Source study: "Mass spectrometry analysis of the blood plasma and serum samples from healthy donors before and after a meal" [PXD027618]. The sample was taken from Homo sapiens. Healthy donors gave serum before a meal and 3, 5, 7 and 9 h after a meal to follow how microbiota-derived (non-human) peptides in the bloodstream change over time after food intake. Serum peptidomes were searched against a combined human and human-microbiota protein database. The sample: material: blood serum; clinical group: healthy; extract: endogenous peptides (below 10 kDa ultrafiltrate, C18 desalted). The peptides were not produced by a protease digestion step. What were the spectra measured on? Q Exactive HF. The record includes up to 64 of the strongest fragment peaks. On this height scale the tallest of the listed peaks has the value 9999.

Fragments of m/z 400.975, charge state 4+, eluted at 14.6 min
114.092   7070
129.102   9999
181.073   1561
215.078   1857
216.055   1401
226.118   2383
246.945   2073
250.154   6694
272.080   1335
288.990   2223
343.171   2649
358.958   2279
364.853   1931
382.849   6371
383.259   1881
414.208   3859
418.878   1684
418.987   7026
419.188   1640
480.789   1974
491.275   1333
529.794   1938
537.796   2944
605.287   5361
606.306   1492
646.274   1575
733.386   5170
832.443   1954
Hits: {"GERAINKVKSVRDE": "firm"}
Modifications: none | Chemical formula: C66H117N23O23 | Monoisotopic mass: 1599.8693 Da | Share of listed intensity explained: 26% | From protein: WD repeat-containing protein 44 (WDR44, Q5JSH3) | Taxon: Homo sapiens | Residues whose order the peaks leave open: G1-R3, N6-K7, S10-V11, R12-E14
Peak labels: 419.19 = y3 | 605.29 = y5 | 733.39 = y6 | 832.44 = y7 | 537.80 = y9²⁺ | 343.17 = b3 | 414.21 = b4